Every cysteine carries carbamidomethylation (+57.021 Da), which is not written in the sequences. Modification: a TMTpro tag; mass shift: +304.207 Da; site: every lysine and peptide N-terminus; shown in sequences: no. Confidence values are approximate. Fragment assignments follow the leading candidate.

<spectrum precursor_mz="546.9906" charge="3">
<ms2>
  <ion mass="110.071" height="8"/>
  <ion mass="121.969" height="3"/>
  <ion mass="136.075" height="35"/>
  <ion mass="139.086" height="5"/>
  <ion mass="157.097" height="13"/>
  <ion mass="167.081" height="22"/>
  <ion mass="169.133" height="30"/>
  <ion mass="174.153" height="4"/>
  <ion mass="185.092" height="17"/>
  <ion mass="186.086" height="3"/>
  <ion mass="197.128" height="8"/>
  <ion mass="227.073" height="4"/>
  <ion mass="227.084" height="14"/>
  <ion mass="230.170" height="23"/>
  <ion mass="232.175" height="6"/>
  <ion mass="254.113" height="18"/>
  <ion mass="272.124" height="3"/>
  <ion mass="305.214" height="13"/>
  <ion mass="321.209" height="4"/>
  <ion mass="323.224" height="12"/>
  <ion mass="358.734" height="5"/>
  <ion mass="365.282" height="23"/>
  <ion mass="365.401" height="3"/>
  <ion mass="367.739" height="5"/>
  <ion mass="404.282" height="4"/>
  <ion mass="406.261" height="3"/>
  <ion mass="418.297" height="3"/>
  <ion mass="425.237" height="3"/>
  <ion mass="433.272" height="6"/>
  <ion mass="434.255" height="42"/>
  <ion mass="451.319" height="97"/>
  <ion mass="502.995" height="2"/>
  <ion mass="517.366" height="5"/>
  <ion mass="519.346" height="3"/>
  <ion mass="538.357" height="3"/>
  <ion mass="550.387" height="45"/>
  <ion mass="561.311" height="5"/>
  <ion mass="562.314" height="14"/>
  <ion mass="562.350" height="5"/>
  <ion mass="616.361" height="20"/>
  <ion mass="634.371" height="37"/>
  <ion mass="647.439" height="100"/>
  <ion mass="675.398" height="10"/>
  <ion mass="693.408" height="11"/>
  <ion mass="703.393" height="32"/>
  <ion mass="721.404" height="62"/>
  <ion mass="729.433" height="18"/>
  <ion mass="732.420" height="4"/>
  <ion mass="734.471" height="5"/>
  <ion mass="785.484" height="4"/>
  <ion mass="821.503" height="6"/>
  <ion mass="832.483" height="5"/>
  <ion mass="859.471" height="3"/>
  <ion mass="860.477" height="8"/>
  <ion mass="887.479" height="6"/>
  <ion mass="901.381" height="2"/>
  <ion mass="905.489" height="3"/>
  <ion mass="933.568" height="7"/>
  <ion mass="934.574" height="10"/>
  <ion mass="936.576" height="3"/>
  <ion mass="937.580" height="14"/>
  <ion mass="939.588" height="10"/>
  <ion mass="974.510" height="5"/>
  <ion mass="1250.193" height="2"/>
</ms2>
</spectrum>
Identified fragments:
| m/z | ion |
|---|---|
| 451.319 | y1 |
| 550.387 | y2 |
| 647.439 | y3 |
| 734.471 | y4 |
| 367.739 | y4++ |
| 821.503 | y5 |
| 434.255 | b1 |
| 634.371 | b3 |
| 721.404 | b4 |
| 905.489 | b6 |
| 358.734 | y4-H2O++ |
| 616.361 | b3-H2O |
| 703.393 | b4-H2O |
| 887.479 | b6-H2O |
| 974.510 | b7-H2O |
| 406.261 | a1 |
| 519.346 | a2 |
| 693.408 | a4 |
| 157.097 | int. SP-CO |
| 167.081 | int. SP-H2O |
| 169.133 | int. PV-CO |
| 185.092 | int. SP |
| 197.128 | int. PV |
| 254.113 | int. SSP-H2O |
| 272.124 | int. SSP |
| 305.214 | cleaved tag |
Suggested sequence: EISSPSSPVK
Est. probability: 0.99
Calculated monoisotopic mass: 1637.9485 Da; Mass error: +0.9 ppm; Backbone bonds with an ion: 8 of 9; Precursor neutral mass: 1637.950 Da; Order not shown by the fragments: I2-S3

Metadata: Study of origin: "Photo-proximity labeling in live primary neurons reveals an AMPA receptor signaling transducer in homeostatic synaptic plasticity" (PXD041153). Organism(s): Rattus norvegicus. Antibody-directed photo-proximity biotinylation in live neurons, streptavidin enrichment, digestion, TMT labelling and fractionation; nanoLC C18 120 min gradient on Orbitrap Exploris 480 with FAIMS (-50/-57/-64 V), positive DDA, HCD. The sample: material: primary neurons. The proteins had been digested by trypsin. Spectra were acquired on Orbitrap Exploris 480. These are deconvoluted peaks, so an ion of higher charge, the precursor included, can appear at its 1+ m/z.